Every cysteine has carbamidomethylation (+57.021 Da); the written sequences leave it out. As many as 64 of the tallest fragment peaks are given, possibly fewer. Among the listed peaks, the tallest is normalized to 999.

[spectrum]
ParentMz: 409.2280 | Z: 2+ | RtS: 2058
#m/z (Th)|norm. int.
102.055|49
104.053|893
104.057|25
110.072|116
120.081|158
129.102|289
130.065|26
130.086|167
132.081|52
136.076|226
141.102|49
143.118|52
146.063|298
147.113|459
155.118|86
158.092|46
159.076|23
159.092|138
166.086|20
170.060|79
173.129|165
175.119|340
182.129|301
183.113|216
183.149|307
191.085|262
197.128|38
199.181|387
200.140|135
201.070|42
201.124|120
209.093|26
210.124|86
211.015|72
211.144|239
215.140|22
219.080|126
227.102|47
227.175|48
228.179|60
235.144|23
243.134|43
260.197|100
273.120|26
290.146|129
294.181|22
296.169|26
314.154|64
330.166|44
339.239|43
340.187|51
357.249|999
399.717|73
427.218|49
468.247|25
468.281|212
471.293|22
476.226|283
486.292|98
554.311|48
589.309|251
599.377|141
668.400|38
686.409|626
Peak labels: 147.113: y1, 260.197: y2, 357.249: y3, 486.292: y4, 599.377: y5, 686.409: y6, 219.080: b2, 129.102: y1-18, 130.086: y1-17, 339.239: y3-18, 468.281: y4-18, 668.400: y6-18, 201.070: b2-18, 314.154: b3-18, 191.085: a2, 173.129: internal SL-28, 183.113: internal SL-18, 183.149: internal PI-28, 201.124: internal SL, 209.093: internal EP-18, 211.144: internal PI, 215.140: internal LE-28, 227.102: internal EP, 243.134: internal LE, 330.166: internal SLE, 340.187: internal LEP, 427.218: internal SLEP, 102.055: imm E, 104.053: imm M
Top hit: MSLEPIK
Confidence in the match: 99%
Calculated monoisotopic mass: 816.4415 Da
Share of listed intensity explained: 61%
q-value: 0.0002
Protein: Integrin alpha-1 (ITGA1, P56199)
Protein positions: 540-546
Species: Homo sapiens
Precursor neutral mass: 816.441 Da
Specificity: one end was not made by the enzyme

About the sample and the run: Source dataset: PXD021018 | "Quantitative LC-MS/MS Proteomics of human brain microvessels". The material is from Homo sapiens. Experimental condition: material: brain microvessels; extract: tryptic peptides (FASP). The protease here was trypsin. The spectra come from Q Exactive HF, and fragmentation was by HCD.